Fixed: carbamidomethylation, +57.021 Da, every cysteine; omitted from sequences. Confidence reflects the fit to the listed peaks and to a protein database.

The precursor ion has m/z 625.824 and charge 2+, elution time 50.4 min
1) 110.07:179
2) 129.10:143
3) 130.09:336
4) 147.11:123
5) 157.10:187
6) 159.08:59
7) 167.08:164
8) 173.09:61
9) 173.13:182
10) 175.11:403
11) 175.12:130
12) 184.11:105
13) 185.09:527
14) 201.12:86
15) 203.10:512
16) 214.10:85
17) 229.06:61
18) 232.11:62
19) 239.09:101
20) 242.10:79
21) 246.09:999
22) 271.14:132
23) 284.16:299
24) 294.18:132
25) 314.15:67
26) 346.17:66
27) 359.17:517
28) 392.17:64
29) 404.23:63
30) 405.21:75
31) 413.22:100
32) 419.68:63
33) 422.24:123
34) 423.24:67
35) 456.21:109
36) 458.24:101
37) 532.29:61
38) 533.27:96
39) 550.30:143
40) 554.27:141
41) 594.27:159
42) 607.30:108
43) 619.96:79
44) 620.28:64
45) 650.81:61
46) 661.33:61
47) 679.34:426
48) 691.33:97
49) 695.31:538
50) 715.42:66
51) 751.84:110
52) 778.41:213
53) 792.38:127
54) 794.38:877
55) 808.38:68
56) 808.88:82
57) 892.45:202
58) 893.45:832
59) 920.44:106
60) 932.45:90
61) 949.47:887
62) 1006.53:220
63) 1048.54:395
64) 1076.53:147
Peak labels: 147.11 is y1, 294.18 is y2, 422.24 is y3, 550.30 is y4, 679.34 is y5, 778.41 is y6, 892.45 is y7, 949.47 is y8, 1048.54 is y9, 203.10 is b2, 129.10 is y1-H2O, 130.09 is y1-NH3, 404.23 is y3-H2O, 405.21 is y3-NH3, 532.29 is y4-H2O, 533.27 is y4-NH3, 661.33 is y5-H2O, 932.45 is y8-NH3, 185.09 is b2-H2O, 284.16 is b3-H2O, 456.21 is b5-NH3, 175.11 is a2, 271.14 is int. VGN
Sequence: TTVGNVEQQFK, firm
Modified residues: none
Elemental formula: C54H87N15O19
Monoisotopic mass: 1249.6303 Da
From protein: DNA replication licensing factor MCM6 (A0A0F7STT1)
Protein positions: 277-287
Taxon: Phaffia rhodozyma
Stretches of unproven order: none
Likely also present: MNIVVTTTGCR (2+, m/z 626.31): 175.12 is y1, 246.09 is b2, 359.17 is b3, 392.17 is y3, 458.24 is b4, 594.27 is y5, 695.31 is y6, 794.38 is y7, 893.45 is y8, 1006.53 is y9

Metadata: The material is from Phaffia rhodozyma. Conditions of this sample: strain: CBS 6938; material: cells; time: 12 h culture; extract: K-ε-GG ubiquitin remnant peptide enrichment. Peptides were generated by digestion with trypsin. Precursors were fragmented using HCD; instrument: Q Exactive HF-X.